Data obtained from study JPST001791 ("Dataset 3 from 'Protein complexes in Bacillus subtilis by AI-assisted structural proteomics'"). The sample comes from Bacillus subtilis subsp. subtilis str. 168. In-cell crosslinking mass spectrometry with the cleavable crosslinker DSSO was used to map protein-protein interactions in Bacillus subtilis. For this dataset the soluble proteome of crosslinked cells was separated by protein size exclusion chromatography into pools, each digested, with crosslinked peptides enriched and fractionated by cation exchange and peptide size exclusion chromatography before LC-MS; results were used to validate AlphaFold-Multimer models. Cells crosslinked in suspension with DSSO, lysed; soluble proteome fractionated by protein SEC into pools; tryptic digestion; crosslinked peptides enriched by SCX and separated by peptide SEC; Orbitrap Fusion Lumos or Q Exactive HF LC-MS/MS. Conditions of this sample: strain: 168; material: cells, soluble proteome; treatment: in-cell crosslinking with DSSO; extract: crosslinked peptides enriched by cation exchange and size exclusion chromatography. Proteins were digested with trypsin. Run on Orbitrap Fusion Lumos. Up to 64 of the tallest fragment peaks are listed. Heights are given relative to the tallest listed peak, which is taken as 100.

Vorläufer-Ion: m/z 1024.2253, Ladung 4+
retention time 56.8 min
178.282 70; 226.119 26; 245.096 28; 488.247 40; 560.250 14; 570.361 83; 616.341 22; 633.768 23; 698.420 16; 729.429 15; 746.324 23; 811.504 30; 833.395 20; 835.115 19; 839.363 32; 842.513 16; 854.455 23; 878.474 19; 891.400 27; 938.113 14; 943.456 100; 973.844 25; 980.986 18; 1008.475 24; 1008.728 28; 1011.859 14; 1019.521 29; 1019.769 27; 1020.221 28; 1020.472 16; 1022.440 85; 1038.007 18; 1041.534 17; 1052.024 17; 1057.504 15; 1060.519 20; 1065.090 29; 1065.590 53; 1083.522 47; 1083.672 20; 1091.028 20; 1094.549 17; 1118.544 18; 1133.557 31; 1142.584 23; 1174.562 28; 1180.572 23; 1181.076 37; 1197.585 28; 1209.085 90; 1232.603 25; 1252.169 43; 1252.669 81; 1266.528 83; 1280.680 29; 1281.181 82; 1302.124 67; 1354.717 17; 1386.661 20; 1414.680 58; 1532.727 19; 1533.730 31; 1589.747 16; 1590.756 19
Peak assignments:
  488.247 y4+
  560.250 b9++
  616.341 y5+
  633.768 b10++
  746.324 b12++
  839.363 b13++
  878.474 y7+
  891.400 b7+
  943.456 y24+++
  980.986 y16++
  1022.440 b8+
  1038.007 y17++
  1041.534 y8+
  1094.549 y18++
  1142.584 y9+
  1180.572 y20++
  1181.076 y20++ isotope
  1209.085 y21++
  1266.528 b10+
  1302.124 y22++
  1414.680 y24++
Candidate: SLEHFYNMPM[Oxidation]PQWGGDLNSLNFDEITYYVKPSER 90%
Molecular formula: C185H265N45O57S2; Mass error: +1.4 ppm; Cleavages seen: 15 of 33; Source protein: Iron-sulfur cluster assembly protein SufB (sufB, O32162); Protein positions: 54-87; Organism: Bacillus subtilis; Order not shown by the fragments: S1-N7, P11-Q12, G15-D16, S19-I25, Y28-V29, P31-R34